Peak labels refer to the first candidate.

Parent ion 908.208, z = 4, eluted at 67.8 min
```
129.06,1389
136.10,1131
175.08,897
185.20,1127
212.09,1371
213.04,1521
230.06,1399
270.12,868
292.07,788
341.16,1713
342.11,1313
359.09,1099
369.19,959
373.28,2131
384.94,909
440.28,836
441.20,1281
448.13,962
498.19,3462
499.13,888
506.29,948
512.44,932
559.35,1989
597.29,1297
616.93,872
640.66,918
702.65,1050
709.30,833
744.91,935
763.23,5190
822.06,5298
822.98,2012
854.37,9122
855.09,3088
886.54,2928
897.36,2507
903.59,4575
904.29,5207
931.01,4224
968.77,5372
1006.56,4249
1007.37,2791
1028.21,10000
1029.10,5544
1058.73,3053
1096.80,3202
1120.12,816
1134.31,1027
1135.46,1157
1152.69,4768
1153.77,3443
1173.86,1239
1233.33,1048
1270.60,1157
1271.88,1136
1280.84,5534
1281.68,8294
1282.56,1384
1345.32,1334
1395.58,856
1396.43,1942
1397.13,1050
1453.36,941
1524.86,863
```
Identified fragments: y1 +R = 175.08, y5 = 559.35, y18++ = 886.54, y21++ +PAD = 1028.21, y22++ +H = 1096.80, y26++ = 1280.84, y26+++ = 854.37, y27++ +E = 1345.32, y27+++ = 897.36, y28++ +T = 1395.58, y28+++ = 931.01, y29+++ +L = 968.77, y30+++ +L = 1006.56, y34+++ = 1134.31, b2 +QT = 230.06, b3 +E = 359.09, y2-H2O = 270.12, y14-H2O = 1270.60, b2-H2O = 212.09, b2-NH3 = 213.04, b3-H2O = 341.16, b4-H2O = 440.28, b4-NH3 = 441.20, b5-NH3 = 498.19, b6-NH3 = 597.29, b7-H2O = 709.30, y25+++ or y17++ = 822.06, b35+++ or y23++ = 1152.69, b5-NH3 iso1 = 499.13
Proposed peptide: QTEVGVLLTEPGTLHPADEPRTDGGGAAADN[Deamidated]GITIR [likely]

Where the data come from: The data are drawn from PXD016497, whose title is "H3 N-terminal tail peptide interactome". Source organism: Xenopus laevis. Sample conditions: material: egg extract; extract: biotinylated H3.3 N-terminal tail peptide pull-down, streptavidin beads. The peptides result from digestion with trypsin. Fragment spectra were generated by HCD and measured on Orbitrap Fusion. Fragment tolerance: 0.5 m/z.